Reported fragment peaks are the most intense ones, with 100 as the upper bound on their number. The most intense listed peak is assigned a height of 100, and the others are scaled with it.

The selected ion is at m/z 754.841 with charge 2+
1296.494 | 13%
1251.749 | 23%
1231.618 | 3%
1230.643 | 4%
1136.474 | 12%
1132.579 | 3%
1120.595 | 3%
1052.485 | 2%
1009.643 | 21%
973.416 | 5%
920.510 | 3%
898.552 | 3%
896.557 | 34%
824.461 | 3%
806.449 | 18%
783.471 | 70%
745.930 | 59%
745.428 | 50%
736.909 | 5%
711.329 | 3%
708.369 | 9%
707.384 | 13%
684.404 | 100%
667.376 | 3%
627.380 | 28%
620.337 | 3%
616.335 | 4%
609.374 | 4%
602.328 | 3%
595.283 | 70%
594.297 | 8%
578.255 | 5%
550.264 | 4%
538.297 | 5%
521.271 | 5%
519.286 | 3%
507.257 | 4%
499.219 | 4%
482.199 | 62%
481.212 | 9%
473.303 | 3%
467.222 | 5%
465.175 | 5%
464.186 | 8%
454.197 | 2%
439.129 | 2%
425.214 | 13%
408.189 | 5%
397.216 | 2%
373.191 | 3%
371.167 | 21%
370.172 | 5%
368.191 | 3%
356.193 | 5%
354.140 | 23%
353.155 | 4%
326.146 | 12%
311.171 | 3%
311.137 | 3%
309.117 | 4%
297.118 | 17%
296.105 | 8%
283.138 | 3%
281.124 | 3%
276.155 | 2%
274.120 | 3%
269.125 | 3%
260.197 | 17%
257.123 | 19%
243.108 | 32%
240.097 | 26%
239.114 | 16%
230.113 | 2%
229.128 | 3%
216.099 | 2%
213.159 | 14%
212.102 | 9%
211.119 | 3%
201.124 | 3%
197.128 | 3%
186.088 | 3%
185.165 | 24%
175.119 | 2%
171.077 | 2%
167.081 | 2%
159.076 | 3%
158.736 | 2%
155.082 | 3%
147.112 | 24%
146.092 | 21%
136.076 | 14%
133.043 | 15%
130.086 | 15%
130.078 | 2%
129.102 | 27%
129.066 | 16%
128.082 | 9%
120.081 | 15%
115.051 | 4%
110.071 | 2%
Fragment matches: imm(F) 120.081 | y1-H2O 129.102 | y1-NH3 130.086 | imm(C(cam)) 133.043 | imm(Y) 136.076 | y1 147.112 | a2 185.165 | b2 213.159 | y2 276.155 | b3 373.191 | y6 711.329 | y8 973.416
Likeliest peptide: VIC[Carbamidomethyl]YDFNSSFEK
P(correct): 90%
Elemental formula: C68H97N15O22S | Calculated monoisotopic mass: 1507.6653 Da | Bond coverage: 6 of 11 | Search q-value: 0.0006 | From protein: Mitotic checkpoint protein BUB3 (TRIADDRAFT_53336, B3RNY4) | Protein positions: 80-91 | Neutral mass: 1507.667 Da | Order taken from the database: V1-I2, D5-F6, N7-F10
Probable co-eluting peptide: QQGGQLIVGPGNVLK [z=2] - b2 257.123 | y2 260.197 | b4 371.167 | y4 473.303 | y6 627.380 | y7 684.404 | y8 783.471 | b8 824.461 | y9 896.557 | y10 1009.643

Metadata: Sample from Trichoplax sp. H2. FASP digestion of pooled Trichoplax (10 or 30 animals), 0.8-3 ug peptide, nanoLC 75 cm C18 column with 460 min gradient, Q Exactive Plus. Sample conditions: material: whole animals. Digestion of the proteins employed trypsin. Frag. method: HCD.